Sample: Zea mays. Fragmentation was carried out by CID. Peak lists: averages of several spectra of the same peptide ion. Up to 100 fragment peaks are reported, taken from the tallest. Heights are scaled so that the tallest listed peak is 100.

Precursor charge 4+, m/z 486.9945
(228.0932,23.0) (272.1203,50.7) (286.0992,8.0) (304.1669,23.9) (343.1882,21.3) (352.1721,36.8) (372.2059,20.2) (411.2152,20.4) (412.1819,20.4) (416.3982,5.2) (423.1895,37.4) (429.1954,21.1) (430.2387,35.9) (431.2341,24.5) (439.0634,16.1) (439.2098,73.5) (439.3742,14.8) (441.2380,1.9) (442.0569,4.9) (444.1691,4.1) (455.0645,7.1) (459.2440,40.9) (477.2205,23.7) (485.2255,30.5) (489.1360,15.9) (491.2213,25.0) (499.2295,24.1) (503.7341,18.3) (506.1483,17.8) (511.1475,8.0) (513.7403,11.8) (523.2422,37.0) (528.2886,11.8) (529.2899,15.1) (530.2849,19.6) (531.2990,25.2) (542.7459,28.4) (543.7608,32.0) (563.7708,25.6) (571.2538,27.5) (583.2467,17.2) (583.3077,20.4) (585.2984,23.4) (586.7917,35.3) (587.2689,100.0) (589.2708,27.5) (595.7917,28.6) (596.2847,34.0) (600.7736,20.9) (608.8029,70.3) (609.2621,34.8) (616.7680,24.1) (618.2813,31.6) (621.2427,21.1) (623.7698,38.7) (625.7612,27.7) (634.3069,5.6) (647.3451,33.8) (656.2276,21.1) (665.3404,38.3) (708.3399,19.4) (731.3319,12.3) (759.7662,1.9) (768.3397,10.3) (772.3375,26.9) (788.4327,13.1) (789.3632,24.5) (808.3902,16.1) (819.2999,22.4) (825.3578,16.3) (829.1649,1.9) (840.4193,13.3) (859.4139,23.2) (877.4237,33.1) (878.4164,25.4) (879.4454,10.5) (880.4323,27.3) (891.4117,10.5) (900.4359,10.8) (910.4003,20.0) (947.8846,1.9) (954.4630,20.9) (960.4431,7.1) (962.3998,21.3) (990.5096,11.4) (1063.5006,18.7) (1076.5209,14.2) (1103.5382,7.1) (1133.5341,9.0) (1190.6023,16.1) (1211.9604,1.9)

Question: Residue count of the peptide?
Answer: Its length is 18 residues.

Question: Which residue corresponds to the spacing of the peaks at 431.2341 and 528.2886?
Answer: Gap 97.0545: proline (P), residue mass 97.0528.

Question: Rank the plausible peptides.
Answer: KQDTGGPAAELPDHPFHK
Posterior probability: 0.99
Competing matches: n/a

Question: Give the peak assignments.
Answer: int. AAE (272.12), int. AELP (411.22), y3 (431.23), y7++ (439.21), y4 (528.29), b12++ (583.31), y10-H2O++ (586.79), b6 (587.27), y10++ (595.79), y10++ 13C (596.28), y5 (665.34), y13++ (708.34), b9-H2O (808.39), y7-H2O (859.41), y7 (877.42), y7 13C (878.42), b17-NH3++ (891.41), y17-NH3++ (900.44), y8 (990.51), y10 (1190.60)

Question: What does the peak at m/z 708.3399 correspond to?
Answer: What appears at m/z 708.3399 is y13++, namely the last 13 residues (GPAAELPDHPFHK), charge 2+.